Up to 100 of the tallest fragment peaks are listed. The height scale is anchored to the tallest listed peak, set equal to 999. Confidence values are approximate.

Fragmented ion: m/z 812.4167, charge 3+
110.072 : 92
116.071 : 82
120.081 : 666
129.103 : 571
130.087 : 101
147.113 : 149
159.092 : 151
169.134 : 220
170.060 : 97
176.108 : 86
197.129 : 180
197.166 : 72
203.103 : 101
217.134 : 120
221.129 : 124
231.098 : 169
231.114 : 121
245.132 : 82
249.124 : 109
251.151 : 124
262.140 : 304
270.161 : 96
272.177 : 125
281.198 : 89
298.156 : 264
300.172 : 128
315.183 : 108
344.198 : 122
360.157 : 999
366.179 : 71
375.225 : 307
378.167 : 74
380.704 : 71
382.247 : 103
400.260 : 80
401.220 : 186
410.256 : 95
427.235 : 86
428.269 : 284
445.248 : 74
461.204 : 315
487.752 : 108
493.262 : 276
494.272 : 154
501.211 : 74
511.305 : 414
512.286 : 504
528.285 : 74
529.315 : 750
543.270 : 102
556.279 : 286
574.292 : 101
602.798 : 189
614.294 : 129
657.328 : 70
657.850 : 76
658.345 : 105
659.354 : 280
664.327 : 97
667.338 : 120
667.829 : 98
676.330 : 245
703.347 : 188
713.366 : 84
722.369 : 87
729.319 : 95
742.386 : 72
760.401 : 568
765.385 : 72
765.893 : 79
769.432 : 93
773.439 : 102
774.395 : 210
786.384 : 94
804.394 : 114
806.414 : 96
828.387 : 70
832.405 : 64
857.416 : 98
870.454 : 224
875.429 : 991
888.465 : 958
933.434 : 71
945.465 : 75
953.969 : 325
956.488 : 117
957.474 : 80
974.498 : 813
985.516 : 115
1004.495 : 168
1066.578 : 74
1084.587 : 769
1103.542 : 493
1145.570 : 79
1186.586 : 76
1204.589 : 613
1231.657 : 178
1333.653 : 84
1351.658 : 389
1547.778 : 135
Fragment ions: 147.113 y1, 262.140 y2, 375.225 y3, 512.286 y4, 659.354 y5, 760.401 y6, 380.704 y6^2, 875.429 y7, 974.498 y8, 487.752 y8^2, 1103.542 y9, 1204.589 y10, 602.798 y10^2, 1351.658 y11, 676.330 y11^2, 1547.778 y13, 774.395 y13^2, 953.969 y16^2, 1004.495 y17^2, 315.183 b2, 428.269 b3, 529.315 b4, 773.439 b6, 888.465 b7, 985.516 b8, 493.262 b8^2, 1084.587 b9, 1231.657 b10, 129.103 y1-18, 130.087 y1-17, 494.272 y4-18, 742.386 y6-18, 857.416 y7-18, 956.488 y8-18, 957.474 y8-17, 543.270 y9-18^2, 1186.586 y10-18, 1333.653 y11-18, 765.385 y13-18^2, 1145.570 y19-17^2, 298.156 b2-17, 410.256 b3-18, 511.305 b4-18, 870.454 b7-18, 1066.578 b9-18, 657.850 b11-18^2, 658.345 b11-17^2, 722.369 b12-18^2, 806.414 p-18^3, 169.134 int PV-28, 197.129 int PV, 203.103 int TE-28, 217.134 int PF-28, 221.129 int FT-28, 231.098 int TE, 231.114 int FT-18, 245.132 int PF, 249.124 int FT, 251.151 int HL, 272.177 int WL-28, 300.172 int WL, 344.198 int PVF, 360.157 int PFD, 366.179 int HLD, 378.167 int FTE, 401.220 int WLT, 445.248 int PVFT, 461.204 int TPFD, 501.211 int DTFH, 556.279 int PFDPV, 574.292 int PVFTE, 703.347 int PFDPVF, 110.072 imm H, 120.081 imm F, 159.092 imm W, 765.893 y13-18^2 isotope
Hits:
1. KWLTPFDPVFTEVDTFHLDK, very high, 99%
Intensity explained: 90%; From protein: Protein Z-dependent protease inhibitor (SERPINA10, Q9UK55); Protein positions: 241-260; Precursor neutral mass: 2434.228 Da; Order not fixed by the main ion series: K1-W2, P5-F6

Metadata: The material is from Homo sapiens. The method of fragmentation was HCD.